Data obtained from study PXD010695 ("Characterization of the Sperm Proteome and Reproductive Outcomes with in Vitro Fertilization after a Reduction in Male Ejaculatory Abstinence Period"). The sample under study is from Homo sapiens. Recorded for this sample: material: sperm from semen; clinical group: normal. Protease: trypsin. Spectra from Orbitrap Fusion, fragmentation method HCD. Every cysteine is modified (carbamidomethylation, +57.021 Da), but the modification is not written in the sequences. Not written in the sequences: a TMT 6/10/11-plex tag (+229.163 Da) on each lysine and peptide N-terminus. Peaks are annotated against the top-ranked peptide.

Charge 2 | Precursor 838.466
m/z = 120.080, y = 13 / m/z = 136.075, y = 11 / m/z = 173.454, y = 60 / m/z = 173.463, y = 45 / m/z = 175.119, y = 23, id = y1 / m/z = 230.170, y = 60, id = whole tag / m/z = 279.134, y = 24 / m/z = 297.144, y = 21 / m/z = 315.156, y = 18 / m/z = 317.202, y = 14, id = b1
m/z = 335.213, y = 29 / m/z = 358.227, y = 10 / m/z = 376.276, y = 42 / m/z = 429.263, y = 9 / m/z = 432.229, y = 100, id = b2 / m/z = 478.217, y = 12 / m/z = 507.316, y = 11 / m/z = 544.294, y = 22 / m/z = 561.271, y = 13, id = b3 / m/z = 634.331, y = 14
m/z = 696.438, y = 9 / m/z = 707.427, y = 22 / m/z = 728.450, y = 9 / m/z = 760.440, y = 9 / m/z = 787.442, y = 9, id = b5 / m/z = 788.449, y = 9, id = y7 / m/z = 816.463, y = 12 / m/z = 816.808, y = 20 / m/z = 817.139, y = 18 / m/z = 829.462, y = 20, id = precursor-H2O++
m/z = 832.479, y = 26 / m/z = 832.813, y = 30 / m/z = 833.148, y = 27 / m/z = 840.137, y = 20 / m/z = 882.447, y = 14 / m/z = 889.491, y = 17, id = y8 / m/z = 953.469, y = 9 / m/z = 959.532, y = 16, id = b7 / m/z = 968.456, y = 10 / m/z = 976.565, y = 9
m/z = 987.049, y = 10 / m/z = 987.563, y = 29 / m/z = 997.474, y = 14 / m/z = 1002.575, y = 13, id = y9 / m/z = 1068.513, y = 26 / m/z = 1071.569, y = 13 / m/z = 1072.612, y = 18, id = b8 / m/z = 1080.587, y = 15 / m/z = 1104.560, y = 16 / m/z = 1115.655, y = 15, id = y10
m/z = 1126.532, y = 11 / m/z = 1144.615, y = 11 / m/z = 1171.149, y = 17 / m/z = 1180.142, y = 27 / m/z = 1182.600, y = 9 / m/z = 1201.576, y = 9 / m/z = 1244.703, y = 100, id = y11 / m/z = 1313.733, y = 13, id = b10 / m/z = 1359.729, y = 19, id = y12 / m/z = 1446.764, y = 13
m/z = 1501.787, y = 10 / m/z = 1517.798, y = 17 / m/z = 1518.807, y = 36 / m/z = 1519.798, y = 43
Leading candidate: SN[Deamidated]EILTAIIQGMR
Confidence: very high
PTMs: deamidation on N2
Monoisotopic mass: 1674.9177 Da
Matched intensity: 34%
Protein's organism: Homo sapiens
Neutral mass: 1674.917 Da
Order not shown by the fragments: I9-Q10, G11-M12